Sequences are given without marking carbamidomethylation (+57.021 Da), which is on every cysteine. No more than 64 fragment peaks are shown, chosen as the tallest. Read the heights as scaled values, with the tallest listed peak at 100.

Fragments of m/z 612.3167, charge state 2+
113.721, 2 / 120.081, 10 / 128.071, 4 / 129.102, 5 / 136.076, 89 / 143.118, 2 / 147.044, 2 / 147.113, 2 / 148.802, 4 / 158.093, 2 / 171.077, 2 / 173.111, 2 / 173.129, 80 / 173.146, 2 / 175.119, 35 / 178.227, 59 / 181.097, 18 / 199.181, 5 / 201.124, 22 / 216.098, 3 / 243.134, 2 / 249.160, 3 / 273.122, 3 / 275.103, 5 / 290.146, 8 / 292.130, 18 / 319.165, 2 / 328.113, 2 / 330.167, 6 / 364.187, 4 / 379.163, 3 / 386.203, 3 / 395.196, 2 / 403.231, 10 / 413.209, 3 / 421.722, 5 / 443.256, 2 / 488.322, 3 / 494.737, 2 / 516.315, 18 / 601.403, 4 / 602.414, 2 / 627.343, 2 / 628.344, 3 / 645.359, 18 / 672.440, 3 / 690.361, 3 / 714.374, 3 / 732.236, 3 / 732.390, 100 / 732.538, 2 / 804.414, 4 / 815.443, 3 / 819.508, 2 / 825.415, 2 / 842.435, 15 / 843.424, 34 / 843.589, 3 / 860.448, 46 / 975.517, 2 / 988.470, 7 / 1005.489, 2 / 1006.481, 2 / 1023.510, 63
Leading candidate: SLYQSELIDR [0.99]
PTMs: none
Formula: C53H86N14O19
Theoretical neutral mass: 1222.6194 Da
Intensity explained: 76%
Precursor neutral mass: 1222.619 Da
Order not shown by the fragments: S1-L2
Marked peaks: 136.076 [imm Y] | 158.093 [y1-NH3] | 173.129 [a2] | 175.119 [y1] | 201.124 [b2] | 216.098 [internal-QS] | 243.134 [internal-EL] | 273.122 [y2-NH3] | 290.146 [y2] | 292.130 [internal-YQ] | 330.167 [internal-SEL] | 364.187 [b3] | 379.163 [internal-YQS] | 386.203 [y3-NH3] | 403.231 [y3] | 421.722 [y7-H2O(2+)] | 516.315 [y4] | 627.343 [y5-H2O] | 645.359 [y5] | 714.374 [y6-H2O] | 732.390 [y6] | 842.435 [y7-H2O] | 843.424 [y7-NH3] | 860.448 [y7] | 1006.481 [y8-NH3] | 1023.510 [y8]

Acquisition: Species of origin: Arabidopsis thaliana. The sample: strain: Col-0; method: IP-MS, 140 min gradient, Orbitrap. Proteins were proteolysed with trypsin. Fragmentation was carried out by HCD.